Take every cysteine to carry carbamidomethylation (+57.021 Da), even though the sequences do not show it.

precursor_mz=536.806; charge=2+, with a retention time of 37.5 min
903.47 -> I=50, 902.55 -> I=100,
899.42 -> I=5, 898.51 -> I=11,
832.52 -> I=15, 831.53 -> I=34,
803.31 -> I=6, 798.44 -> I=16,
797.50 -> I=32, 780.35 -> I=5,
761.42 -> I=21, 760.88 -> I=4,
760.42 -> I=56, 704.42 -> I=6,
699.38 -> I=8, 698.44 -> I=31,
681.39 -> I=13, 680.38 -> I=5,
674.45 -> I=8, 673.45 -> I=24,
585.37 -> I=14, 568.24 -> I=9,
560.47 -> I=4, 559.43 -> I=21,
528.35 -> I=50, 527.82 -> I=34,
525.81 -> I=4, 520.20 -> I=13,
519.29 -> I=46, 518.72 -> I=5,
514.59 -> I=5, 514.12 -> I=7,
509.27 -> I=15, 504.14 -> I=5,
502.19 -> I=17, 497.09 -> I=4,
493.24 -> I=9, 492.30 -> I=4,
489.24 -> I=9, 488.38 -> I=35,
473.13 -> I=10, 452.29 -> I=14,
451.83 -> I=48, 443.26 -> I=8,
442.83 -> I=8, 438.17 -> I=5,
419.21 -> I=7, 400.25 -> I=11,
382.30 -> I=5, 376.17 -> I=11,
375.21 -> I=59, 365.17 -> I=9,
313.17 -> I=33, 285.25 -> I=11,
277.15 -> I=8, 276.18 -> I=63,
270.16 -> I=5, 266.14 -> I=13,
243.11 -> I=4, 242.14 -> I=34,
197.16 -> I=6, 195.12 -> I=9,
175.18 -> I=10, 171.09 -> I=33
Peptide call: AVAASNALVTR
Confidence: very high
Mods: none
Calculated mass: 1071.6037 Da
Share of listed intensity explained: 73%
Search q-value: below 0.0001
Organism: Prymnesium parvum
Precursor neutral mass: 1071.597 Da
Order taken from the database: A1-V2
What each peak is: y1 at 175.18; y2 at 276.18; y3 at 375.21; y4 at 488.38; y5 at 559.43; y6 at 673.45; y7 at 760.42; y8 at 831.53; y9 at 902.55; y9^2 at 451.83; b2 at 171.09; b3 at 242.14; b4 at 313.17; b5 at 400.25; b7 at 585.37; b8 at 698.44; b9 at 797.50; b10 at 898.51; y9-18^2 at 442.83; y10-18^2 at 492.30; b5-18 at 382.30; b7-17 at 568.24; b8-18 at 680.38; b8-17 at 681.39; a4 at 285.25; precursor-18^2 at 527.82; y3 13C at 376.17; y4 13C at 489.24; y5 13C at 560.47; y6 13C at 674.45; b8 13C at 699.38; b9 13C at 798.44; y8 13C at 832.52; b10 13C at 899.42; y9 13C at 903.47

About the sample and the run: Species of origin: Prymnesium parvum. Sample details: strain: 12B1; material: lyophilized cell pellet; extract: tryptic peptides (urea/SDS lysate). Peptides were generated by digestion with trypsin. Tandem mass spectra were obtained on Orbitrap Fusion by means of CID fragmentation. Fragment tolerance: 0.5 m/z.